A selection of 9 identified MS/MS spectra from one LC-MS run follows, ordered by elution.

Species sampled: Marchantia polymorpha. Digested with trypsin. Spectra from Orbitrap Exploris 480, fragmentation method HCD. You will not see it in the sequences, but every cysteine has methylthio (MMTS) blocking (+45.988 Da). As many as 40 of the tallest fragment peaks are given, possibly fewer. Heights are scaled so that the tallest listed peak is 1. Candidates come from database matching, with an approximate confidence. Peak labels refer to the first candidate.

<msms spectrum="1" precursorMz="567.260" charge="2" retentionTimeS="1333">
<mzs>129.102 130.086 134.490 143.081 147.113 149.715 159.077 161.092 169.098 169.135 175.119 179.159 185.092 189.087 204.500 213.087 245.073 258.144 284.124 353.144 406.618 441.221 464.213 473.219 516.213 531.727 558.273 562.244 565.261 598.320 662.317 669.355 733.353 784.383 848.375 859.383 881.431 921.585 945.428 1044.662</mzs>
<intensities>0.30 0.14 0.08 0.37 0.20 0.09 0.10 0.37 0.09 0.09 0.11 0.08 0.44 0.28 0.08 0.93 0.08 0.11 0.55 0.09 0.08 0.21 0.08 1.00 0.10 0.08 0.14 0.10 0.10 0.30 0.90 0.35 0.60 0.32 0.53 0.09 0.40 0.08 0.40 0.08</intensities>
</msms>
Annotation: 147.113: y1; 565.261: y5; 662.317: y6; 733.353: y7; 848.375: y8; 945.428: y9; 473.219: y9(2+); 189.087: b2; 129.102: y1-H2O; 130.086: y1-NH3; 598.320: y6-CH4SO; 669.355: y7-CH4SO; 784.383: y8-CH4SO; 881.431: y9-CH4SO; 441.221: y9-CH4SO(2+); 464.213: y9-H2O(2+); 161.092: a2; 258.144: a3; 169.098: internal-AP; 185.092: internal-PD-CO; 213.087: internal-PD; 284.124: internal-PDA; 516.213: internal-PAM[Oxidation]AE
What it could be: {"STPDAPAM[Oxidation]AEK": "99%"}
Molecular formula: C46H76N12O19S
Cleavages seen: 6 of 10
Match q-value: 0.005
Organism: Marchantia polymorpha

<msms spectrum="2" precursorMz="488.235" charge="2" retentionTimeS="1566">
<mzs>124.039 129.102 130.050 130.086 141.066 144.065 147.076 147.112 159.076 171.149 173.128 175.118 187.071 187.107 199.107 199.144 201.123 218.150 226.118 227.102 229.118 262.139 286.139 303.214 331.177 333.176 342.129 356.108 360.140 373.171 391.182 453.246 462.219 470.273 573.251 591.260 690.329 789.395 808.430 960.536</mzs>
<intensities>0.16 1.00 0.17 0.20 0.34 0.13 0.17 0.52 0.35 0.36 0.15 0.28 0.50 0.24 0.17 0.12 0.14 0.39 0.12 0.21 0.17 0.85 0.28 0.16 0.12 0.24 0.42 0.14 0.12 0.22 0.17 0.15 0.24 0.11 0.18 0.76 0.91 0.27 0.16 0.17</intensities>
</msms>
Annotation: 147.112: y1; 218.150: y2; 333.176: y3; 462.219: y4; 591.260: y5; 690.329: y6; 789.395: y7; 187.071: b2; 286.139: b3; 129.102: y1-H2O; 130.086: y1-NH3; 201.123: y2-NH3; 573.251: y5-H2O; 159.076: a2; 171.149: internal-VV-CO; 199.144: internal-VV; 229.118: internal-VE
What it could be: {"ADVVEEDAK": "99%"}
Molecular formula: C40H66N10O18
Cleavages seen: 7 of 8
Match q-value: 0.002

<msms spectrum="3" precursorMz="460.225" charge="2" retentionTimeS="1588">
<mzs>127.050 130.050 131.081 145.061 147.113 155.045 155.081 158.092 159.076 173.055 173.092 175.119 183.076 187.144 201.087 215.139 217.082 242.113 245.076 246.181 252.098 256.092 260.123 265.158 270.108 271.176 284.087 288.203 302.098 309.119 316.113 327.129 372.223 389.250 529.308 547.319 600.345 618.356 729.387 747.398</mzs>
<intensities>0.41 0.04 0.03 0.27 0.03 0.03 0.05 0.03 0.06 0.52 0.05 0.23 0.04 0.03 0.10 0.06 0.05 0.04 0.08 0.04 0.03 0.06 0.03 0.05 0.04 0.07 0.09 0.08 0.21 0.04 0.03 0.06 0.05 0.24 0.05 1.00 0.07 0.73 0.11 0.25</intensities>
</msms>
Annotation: 175.119: y1; 288.203: y2; 389.250: y3; 547.319: y5; 618.356: y6; 747.398: y7; 173.055: b2; 302.098: b3; 158.092: y1-NH3; 271.176: y2-NH3; 372.223: y3-NH3; 529.308: y5-H2O; 265.158: y5-H2O(2+); 600.345: y6-H2O; 729.387: y7-H2O; 155.045: b2-H2O; 284.087: b3-H2O; 145.061: a2; 131.081: internal-AS-CO; 155.081: internal-AT-H2O; 159.076: internal-AS; 173.092: internal-AT; 183.076: internal-EA-H2O; 187.144: internal-TL-CO; 201.087: internal-EA; 215.139: internal-TL; 217.082: internal-DE-CO; 242.113: internal-SAT-H2O; 245.076: internal-DE; 260.123: internal-SAT; 316.113: internal-DEA
What it could be: {"GDEASATLR": "99%"}
Molecular formula: C36H62N12O16
Cleavages seen: 6 of 8
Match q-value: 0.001
Organism: Marchantia polymorpha

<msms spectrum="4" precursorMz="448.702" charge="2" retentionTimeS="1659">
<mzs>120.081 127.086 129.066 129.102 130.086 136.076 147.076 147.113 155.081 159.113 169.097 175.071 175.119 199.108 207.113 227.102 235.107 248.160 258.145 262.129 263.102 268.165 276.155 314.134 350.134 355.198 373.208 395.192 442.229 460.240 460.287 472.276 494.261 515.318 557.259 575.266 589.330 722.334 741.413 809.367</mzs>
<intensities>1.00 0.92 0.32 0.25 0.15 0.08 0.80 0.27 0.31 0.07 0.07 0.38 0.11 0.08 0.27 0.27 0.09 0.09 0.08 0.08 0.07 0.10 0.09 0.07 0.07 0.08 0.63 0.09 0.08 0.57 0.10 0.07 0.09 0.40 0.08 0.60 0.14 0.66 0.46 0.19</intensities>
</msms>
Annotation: 147.113: y1; 276.155: y2; 373.208: y3; 460.240: y4; 575.266: y5; 722.334: y6; 809.367: y7; 175.071: b2; 129.102: y1-H2O; 130.086: y1-NH3; 258.145: y2-H2O; 355.198: y3-H2O; 442.229: y4-H2O; 557.259: y5-H2O; 147.076: a2; 199.108: internal-PE-CO; 207.113: internal-SF-CO; 227.102: internal-PE; 235.107: internal-SF; 263.102: internal-FD; 314.134: internal-SPE; 350.134: internal-SFD; 120.081: Imm-F
What it could be: {"SSFDSPEK": "99%"}
Molecular formula: C38H57N9O16
Cleavages seen: 7 of 7
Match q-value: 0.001

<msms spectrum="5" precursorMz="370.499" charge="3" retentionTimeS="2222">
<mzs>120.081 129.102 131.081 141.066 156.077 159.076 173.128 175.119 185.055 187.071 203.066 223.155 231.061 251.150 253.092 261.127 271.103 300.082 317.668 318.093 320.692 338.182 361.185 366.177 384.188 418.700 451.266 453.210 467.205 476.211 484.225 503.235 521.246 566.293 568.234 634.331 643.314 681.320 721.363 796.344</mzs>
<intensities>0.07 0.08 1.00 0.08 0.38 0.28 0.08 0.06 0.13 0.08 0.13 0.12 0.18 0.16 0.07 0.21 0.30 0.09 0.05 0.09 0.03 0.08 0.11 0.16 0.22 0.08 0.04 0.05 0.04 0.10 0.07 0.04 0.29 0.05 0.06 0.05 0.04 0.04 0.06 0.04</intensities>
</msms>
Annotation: 156.077: y1; 271.103: y2; 384.188: y3; 521.246: y4; 261.127: y4(2+); 634.331: y5; 317.668: y5(2+); 721.363: y6; 361.185: y6(2+); 418.700: y7(2+); 476.211: y8(2+); 159.076: b2; 253.092: y2-H2O; 366.177: y3-H2O; 503.235: y4-H2O; 467.205: y8-H2O(2+); 141.066: b2-H2O; 131.081: a2; 185.055: internal-DS-H2O; 187.071: internal-AD; 203.066: internal-DS; 223.155: internal-LH-CO; 231.061: internal-DD; 251.150: internal-LH; 300.082: internal-DDS-H2O; 318.093: internal-DDS; 338.182: internal-SLH; 451.266: internal-SLHI; 453.210: internal-DSLH
What it could be: {"SADDSLHIDH": "99%"}
Molecular formula: C45H68N14O19
Cleavages seen: 8 of 9
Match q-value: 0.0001

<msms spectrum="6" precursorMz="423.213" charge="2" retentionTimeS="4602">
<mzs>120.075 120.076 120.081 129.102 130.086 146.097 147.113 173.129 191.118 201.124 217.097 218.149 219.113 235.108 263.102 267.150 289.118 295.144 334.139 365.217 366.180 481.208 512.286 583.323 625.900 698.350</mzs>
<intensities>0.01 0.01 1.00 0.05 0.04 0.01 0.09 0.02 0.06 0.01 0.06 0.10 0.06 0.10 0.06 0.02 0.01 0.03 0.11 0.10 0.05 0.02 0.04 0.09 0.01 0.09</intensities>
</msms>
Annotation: 147.113: y1; 218.149: y2; 365.217: y3; 512.286: y4; 583.323: y5; 698.350: y6; 263.102: b2; 334.139: b3; 481.208: b4; 129.102: y1-H2O; 130.086: y1-NH3; 201.124: y2-NH3; 235.108: a2; 191.118: internal-AF-CO; 219.113: internal-AF; 267.150: internal-FF-CO; 295.144: internal-FF; 366.180: internal-AFF; 120.081: Imm-F
What it could be: {"FDAFFAK": "99%"}
Molecular formula: C43H56N8O10
Cleavages seen: 6 of 6
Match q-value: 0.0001
Organism: Marchantia polymorpha

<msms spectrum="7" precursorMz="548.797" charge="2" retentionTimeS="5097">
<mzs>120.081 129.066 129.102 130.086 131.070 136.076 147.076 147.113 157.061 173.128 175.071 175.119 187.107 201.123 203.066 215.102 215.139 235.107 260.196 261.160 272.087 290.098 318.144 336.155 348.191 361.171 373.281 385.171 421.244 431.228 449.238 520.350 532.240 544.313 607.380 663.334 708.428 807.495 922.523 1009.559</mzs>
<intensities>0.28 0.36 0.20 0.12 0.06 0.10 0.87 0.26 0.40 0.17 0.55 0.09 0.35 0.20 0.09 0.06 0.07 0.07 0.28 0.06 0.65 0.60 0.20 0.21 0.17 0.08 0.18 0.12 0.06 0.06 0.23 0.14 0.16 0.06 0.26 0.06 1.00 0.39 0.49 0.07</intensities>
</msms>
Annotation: 147.113: y1; 260.196: y2; 373.281: y3; 520.350: y4; 607.380: y5; 708.428: y6; 807.495: y7; 922.523: y8; 1009.559: y9; 175.071: b2; 290.098: b3; 129.102: y1-H2O; 130.086: y1-NH3; 157.061: b2-H2O; 272.087: b3-H2O; 147.076: a2; 173.128: internal-VT-CO; 187.107: internal-DV-CO; 201.123: internal-VT; 203.066: internal-SD; 215.102: internal-DV; 235.107: internal-SF; 261.160: internal-FL; 318.144: internal-TSF-H2O; 336.155: internal-TSF; 348.191: internal-SFL; 449.238: internal-TSFL; 120.081: Imm-F
What it could be: {"SSDVTSFLLK": "99%"}
Molecular formula: C49H81N11O17
Cleavages seen: 9 of 9
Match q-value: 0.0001
Organism: Marchantia polymorpha

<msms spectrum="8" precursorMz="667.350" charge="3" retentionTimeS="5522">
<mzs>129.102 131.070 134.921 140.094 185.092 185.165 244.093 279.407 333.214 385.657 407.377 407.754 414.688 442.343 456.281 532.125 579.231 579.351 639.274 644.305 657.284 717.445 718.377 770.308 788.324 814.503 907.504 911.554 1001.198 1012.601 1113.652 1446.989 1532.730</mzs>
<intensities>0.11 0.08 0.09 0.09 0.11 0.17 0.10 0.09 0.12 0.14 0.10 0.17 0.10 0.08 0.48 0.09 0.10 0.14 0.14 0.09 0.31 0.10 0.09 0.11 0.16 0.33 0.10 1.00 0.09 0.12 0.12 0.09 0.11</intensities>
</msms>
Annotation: 333.214: y3; 717.445: y7; 814.503: y8; 407.754: y8(2+); 911.554: y9; 456.281: y9(2+); 1012.601: y10; 1113.652: y11; 244.093: b2; 657.284: b7; 788.324: b8; 129.102: y1-H2O; 639.274: b7-H2O; 770.308: b8-H2O; 185.092: internal-PS; 579.351: internal-PPSALL
What it could be: {"QDPSAGTMVTTPPSALLSVK": "90%"}
Molecular formula: C86H146N22O30S
Cleavages seen: 9 of 19
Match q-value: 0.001

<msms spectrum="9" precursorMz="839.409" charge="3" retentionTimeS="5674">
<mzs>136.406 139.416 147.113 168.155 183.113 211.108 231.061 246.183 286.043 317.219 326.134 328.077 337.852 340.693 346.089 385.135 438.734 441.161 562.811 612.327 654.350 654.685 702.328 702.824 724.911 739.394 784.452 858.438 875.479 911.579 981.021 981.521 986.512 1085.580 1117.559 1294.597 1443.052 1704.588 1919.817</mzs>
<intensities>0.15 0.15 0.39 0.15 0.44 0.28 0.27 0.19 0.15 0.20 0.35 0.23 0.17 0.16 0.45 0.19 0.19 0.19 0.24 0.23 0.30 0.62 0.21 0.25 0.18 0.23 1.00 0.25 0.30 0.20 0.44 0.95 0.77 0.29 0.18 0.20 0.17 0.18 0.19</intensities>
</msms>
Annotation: 147.113: y1; 246.183: y2; 317.219: y3; 784.452: y7; 986.512: y9; 1085.580: y10; 724.911: y13(2+); 981.021: y18(2+); 211.108: b2; 326.134: b3; 441.161: b4; 1294.597: b12; 183.113: a2; 231.061: internal-DD; 346.089: internal-DDD; 385.135: internal-DPDG; 981.521: y18(2+) iso1
What it could be: {"[Gln->pyro-Glu]-QVDDDPDGDKLLHVSDPLEQAVK": "99%"}
Molecular formula: C108H170N28O41
Cleavages seen: 12 of 22
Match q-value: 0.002
Organism: Marchantia polymorpha